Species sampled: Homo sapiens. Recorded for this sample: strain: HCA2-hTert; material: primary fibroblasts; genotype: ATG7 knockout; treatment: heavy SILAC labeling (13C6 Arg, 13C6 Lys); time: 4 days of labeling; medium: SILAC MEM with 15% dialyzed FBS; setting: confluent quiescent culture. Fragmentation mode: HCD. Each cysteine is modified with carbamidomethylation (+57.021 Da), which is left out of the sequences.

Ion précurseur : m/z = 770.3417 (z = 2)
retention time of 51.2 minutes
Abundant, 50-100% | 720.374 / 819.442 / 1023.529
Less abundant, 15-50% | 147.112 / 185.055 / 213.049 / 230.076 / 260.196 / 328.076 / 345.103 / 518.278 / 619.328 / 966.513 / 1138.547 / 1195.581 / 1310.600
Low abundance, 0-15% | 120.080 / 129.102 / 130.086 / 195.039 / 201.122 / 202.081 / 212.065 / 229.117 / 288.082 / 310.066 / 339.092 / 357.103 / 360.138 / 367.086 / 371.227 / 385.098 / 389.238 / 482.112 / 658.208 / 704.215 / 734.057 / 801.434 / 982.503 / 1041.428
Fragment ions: y6 at 720.374, y7 at 819.442, y9 at 1023.529, b2 at 230.076, y11 at 1195.581, y5 at 619.328, y12 at 1310.600, y8 at 966.513, y10 at 1138.547, b3 at 345.103, y4 at 518.278, b2-NH3 at 213.049, y1 at 147.112, y2 at 260.196, b3-NH3 at 328.076, b2-H2O at 212.065, b4-NH3 at 385.098, immonium F at 120.080, y3-H2O at 371.227, a2 at 202.081, y3 at 389.238, int(VT) at 201.122, int(DGD) at 288.082, y1-NH3 at 130.086, int(TEE) at 360.138, b7-NH3 at 704.215, y1-H2O at 129.102, y7-H2O at 801.434
Sequence: DNDGDGFVTTEELK
Confidence: 99%
Theoretical neutral mass: 1538.6736 Da
Share of listed intensity explained: 85%
Backbone bonds with an ion: 12 of 13
Protein match: Reticulocalbin-1 (RCN1, Q15293)
Position in protein: 92-105
Taxon: Homo sapiens
Measured neutral mass: 1538.669 Da
Stretches of unproven order: D1-N2